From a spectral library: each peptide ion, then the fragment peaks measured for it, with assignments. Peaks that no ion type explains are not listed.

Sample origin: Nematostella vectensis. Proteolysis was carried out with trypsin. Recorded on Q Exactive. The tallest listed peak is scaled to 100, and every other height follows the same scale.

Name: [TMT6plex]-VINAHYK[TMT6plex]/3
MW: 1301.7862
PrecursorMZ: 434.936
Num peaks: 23
110.071 100 H immonium
136.075 5 Y immonium
181.108 2 internal-AH-CO
209.103 2 internal-AH
230.169 17 cleaved tag
273.133 2 internal-HY-CO
301.128 2 internal-HY
301.242 5 a1
329.237 13 b1
376.274 23 y1
414.326 2 a2
442.321 12 b2
528.368 3 a3
539.337 46 y2
556.364 35 b3
599.406 11 a4
627.400 26 b4
676.395 15 y3
736.464 8 a5
747.431 3 y4
764.458 5 b5
861.474 1 y5
974.557 1 y6
Estimated confidence: 0.99

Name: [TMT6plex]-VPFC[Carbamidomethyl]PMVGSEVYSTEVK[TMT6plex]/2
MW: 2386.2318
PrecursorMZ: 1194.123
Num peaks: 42
133.043 4 C(cam) immonium
201.105 2 internal-PM-CO
217.133 9 internal-PF-CO
229.100 5 internal-PM
230.169 100 cleaved tag
245.127 13 internal-PF
258.089 2 internal-C[Carbamidomethyl]P
301.243 57 a1
328.167 4 internal-PMV
329.237 77 b1
376.274 30 y1
389.130 8 internal-C[Carbamidomethyl]PM
405.158 23 internal-PFC[Carbamidomethyl]
426.290 3 b2
475.342 15 y2
488.198 4 internal-C[Carbamidomethyl]PMV
502.210 2 internal-PFC[Carbamidomethyl]P
545.363 3 a3
573.358 7 b3
601.264 2 internal-PMVGSE
604.384 8 y3
633.250 6 internal-PFC[Carbamidomethyl]PM
705.392 7 a4
705.436 4 y4
732.318 5 internal-PFC[Carbamidomethyl]PMV
733.388 13 b4
792.463 14 y5
933.487 2 a6
955.526 14 y6
961.481 6 b6
1032.555 2 a7
1054.595 8 y7
1060.547 4 b7
1183.636 3 y8
1270.666 4 y9
1309.682 2 y10-H2O
1327.689 18 y10
1333.644 2 b10
1426.757 5 y11
1654.850 11 y13
2041.991 2 y16-NH3
2059.000 3 y16
Estimated confidence: 0.99